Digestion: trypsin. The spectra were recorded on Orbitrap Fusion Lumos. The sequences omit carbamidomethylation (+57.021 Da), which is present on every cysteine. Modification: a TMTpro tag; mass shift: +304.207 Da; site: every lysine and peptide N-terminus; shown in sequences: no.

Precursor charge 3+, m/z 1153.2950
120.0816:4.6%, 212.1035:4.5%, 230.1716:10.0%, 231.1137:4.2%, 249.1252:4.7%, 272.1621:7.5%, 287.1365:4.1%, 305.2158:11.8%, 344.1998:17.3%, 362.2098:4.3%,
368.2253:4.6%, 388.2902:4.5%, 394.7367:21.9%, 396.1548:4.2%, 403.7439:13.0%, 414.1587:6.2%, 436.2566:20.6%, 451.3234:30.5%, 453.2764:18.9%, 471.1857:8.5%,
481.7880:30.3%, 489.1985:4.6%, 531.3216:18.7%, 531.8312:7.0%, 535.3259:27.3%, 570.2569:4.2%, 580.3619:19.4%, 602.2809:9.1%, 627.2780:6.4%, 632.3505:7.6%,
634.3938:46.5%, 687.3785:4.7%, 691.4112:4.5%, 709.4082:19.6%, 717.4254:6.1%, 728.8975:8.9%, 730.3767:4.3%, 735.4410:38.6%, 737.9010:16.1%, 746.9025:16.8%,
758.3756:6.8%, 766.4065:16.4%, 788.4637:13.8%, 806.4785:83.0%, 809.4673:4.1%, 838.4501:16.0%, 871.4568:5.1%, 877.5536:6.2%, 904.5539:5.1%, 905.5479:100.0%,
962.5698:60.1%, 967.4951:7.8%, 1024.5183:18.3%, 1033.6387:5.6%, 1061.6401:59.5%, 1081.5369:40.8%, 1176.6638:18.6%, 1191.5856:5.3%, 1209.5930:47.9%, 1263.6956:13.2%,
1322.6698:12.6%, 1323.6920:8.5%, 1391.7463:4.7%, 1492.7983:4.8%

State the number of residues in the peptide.
Its length is 28 residues.

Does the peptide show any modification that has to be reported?
No reportable modification.

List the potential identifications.
MVVTAVGVNSQTGIIFTLLGAGGEEEEK
Probability: 90%

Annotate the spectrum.
- 120.0816: imm(F)
- 231.1137: int(FT-18)
- 249.1252: int(FT)
- 272.1621: int(VTA)
- 287.1365: int(QTG)
- 305.2158: whole tag
- 344.1998: int(IFT-18)
- 362.2098: int(IFT)
- 436.2566: b1
- 451.3234: y1
- 535.3259: b2
- 580.3619: y2
- 634.3938: b3
- 709.4082: y3
- 717.4254: b4-18
- 735.4410: b4
- 788.4637: b5-18
- 806.4785: b5
- 838.4501: y4
- 877.5536: a6
- 905.5479: b6
- 962.5698: b7
- 967.4951: y5
- 1024.5183: y6
- 1033.6387: a8
- 1061.6401: b8
- 1081.5369: y7
- 1191.5856: y9-18
- 1209.5930: y9
- 1322.6698: y10

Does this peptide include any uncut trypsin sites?
Zero missed sites.